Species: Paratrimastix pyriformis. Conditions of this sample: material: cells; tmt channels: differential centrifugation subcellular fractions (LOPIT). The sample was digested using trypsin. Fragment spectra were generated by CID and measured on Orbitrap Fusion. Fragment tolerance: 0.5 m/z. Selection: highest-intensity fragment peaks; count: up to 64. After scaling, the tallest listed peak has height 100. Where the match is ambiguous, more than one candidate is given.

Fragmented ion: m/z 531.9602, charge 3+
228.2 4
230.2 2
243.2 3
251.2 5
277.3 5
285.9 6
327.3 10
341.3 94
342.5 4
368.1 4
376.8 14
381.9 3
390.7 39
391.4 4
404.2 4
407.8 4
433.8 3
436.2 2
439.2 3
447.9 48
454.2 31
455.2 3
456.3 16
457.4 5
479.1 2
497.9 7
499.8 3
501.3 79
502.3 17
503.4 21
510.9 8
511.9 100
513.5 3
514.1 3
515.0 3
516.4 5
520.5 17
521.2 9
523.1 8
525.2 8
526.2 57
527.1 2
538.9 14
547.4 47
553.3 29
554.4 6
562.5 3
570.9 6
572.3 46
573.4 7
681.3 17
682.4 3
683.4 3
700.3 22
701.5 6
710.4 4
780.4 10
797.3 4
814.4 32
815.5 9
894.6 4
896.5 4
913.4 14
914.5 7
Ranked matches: {"[+229.1629]-SHVQVNQAPTQR": "99%"}
PTMs: a TMT 6/10/11-plex tag on the N-terminus
Elemental formula: C64[13C]4H113N22[15N]O21
Precursor error: +0.1 ppm
Matched intensity: 77%
Source protein: 60S ribosomal protein L17 (PAPYR_9560, A0ABQ8UDM6)
Organism: Paratrimastix pyriformis
Precursor neutral mass: 1592.859 Da
Cleavage: one end was not made by the enzyme
Order not shown by the fragments: S1-H2, T10-Q11
Ion assignments: y3 = 404.2; y4 = 501.3; y5 = 572.3; y6 = 700.3; y7 = 814.4; y7++ = 407.8; y8 = 913.4; y9++ = 521.2; y10++ = 570.9; b2 = 454.2; b3 = 553.3; b4 = 681.3; b4++ = 341.3; b5 = 780.4; b5++ = 390.7; b6++ = 447.9; b7++ = 511.9; b8++ = 547.4; b11++ = 710.4; b2-H2O = 436.2; precursor-H2O+++ = 526.2; b2 isotope = 455.2; y4 isotope = 502.3; b3 isotope = 554.4; y5 isotope = 573.4; b4 isotope = 682.4; y7 isotope = 815.5; y8 isotope = 914.5